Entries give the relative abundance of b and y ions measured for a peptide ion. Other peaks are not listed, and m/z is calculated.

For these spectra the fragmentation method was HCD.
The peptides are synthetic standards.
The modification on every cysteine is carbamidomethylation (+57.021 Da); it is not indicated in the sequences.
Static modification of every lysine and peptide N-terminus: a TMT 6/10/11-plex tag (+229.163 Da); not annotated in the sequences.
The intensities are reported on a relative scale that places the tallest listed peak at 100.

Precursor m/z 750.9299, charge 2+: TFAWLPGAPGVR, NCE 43
175.119; I=54 y1
274.187; I=3 y2
331.218; I=62 b1
428.262; I=37 y4
478.286; I=54 b2
499.299; I=8 y5
549.323; I=100 b3
556.320; I=7 y6
653.373; I=60 y7
735.403; I=49 b4
766.457; I=13 y8
848.487; I=21 b5
952.536; I=13 y9
1002.561; I=3 b7
1023.573; I=9 y10
1073.598; I=1 b8
1170.651; I=8 b9
1227.672; I=2 b10
1326.741; I=2 b11

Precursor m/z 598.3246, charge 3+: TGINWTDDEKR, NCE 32
175.119; I=25 y1
266.692; I=56 y2^2
331.218; I=94 b1
388.239; I=6 b2
388.727; I=100 y4^2
446.240; I=6 y5^2
501.323; I=19 b3
589.804; I=6 y7^2
615.366; I=38 b4
646.825; I=6 y8^2
731.878; I=19 y10^2
801.446; I=12 b5
809.927; I=31 b10^2
1017.520; I=38 b7
1132.547; I=31 b8
1261.590; I=12 b9

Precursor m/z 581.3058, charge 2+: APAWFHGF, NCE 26
166.086; I=4 y1
223.108; I=1 y2
301.207; I=8 b1
360.167; I=32 y3
469.297; I=7 b3
470.256; I=37 b6^2
498.766; I=34 b7^2
507.235; I=6 y4
655.377; I=36 b4
693.314; I=1 y5
802.445; I=100 b5
861.404; I=6 y7
939.504; I=2 b6

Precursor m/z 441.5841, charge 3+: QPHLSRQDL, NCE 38
132.102; I=15 y1
296.674; I=21 b3^2
353.216; I=5 b4^2
358.229; I=100 b1
396.732; I=2 b5^2
434.735; I=6 y7^2
455.282; I=14 b2
474.782; I=19 b6^2
483.262; I=2 y8^2
531.289; I=4 y4
538.812; I=7 b7^2
592.340; I=15 b3
596.325; I=3 b8^2
618.321; I=56 y5
731.405; I=38 y6
868.464; I=5 y7
965.516; I=2 y8

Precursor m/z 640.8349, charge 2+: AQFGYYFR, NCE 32
175.119; I=92 y1
301.207; I=46 b1
322.187; I=10 y2
429.266; I=45 b2
485.251; I=7 y3
576.334; I=36 b3
633.356; I=65 b4
705.336; I=22 y5
796.419; I=100 b5
852.404; I=28 y6
959.482; I=74 b6
980.462; I=44 y7
1106.551; I=29 b7

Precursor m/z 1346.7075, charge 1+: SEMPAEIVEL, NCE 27
317.202; I=7 b1
446.245; I=26 b2
577.285; I=86 b3
674.338; I=7 b4
745.375; I=19 b5
770.429; I=19 y7
874.418; I=83 b6
901.470; I=5 y8
987.502; I=100 b7
1086.570; I=90 b8
1215.613; I=65 b9

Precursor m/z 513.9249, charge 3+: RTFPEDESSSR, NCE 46
175.119; I=70 y1
193.639; I=25 b1^2
244.163; I=19 b2^2
262.151; I=15 y2
317.697; I=11 b3^2
349.183; I=18 y3
366.224; I=9 b4^2
386.271; I=9 b1
430.745; I=23 b5^2
436.215; I=60 y4
453.694; I=3 y8^2
487.319; I=6 b2
488.258; I=100 b6^2
552.780; I=22 b7^2
565.258; I=73 y5
596.296; I=7 b8^2
634.387; I=6 b3
639.812; I=1 b9^2
680.285; I=49 y6
683.328; I=3 b10^2
809.327; I=34 y7
860.483; I=4 b5
906.380; I=37 y8
975.510; I=12 b6
1053.448; I=6 y9
1104.552; I=3 b7
1154.496; I=6 y10

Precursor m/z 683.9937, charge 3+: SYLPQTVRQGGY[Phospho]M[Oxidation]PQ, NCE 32
147.076; I=14 y1
244.129; I=94 y2
317.202; I=3 b1
391.165; I=3 y3
480.266; I=8 b2
587.843; I=6 b8^2
593.350; I=26 b3
651.872; I=12 b9^2
680.383; I=6 b10^2
708.893; I=17 b11^2
818.461; I=4 b5
830.408; I=100 b12^2
903.926; I=76 b13^2

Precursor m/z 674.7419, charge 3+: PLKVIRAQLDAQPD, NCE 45
134.045; I=7 y1
231.098; I=100 y2
399.286; I=8 b3^2
440.307; I=5 b2
448.820; I=14 b4^2
505.362; I=10 b5^2
583.413; I=6 b6^2
618.931; I=5 b7^2
682.961; I=12 b8^2
739.503; I=6 b9^2
797.016; I=54 b10^2
832.535; I=6 b11^2
1009.717; I=3 b5
1364.914; I=4 b8

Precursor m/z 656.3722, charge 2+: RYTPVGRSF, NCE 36
166.086; I=21 y1
253.118; I=31 y2
374.221; I=3 b4^2
386.271; I=50 b1
409.219; I=6 y3
423.755; I=14 b5^2
452.266; I=8 b6^2
466.241; I=9 y4
530.317; I=95 b7^2
549.335; I=8 b2
573.833; I=45 b8^2
650.382; I=15 b3
662.362; I=51 y6
747.435; I=3 b4
763.410; I=29 y7
846.503; I=16 b5
903.525; I=27 b6
926.473; I=100 y8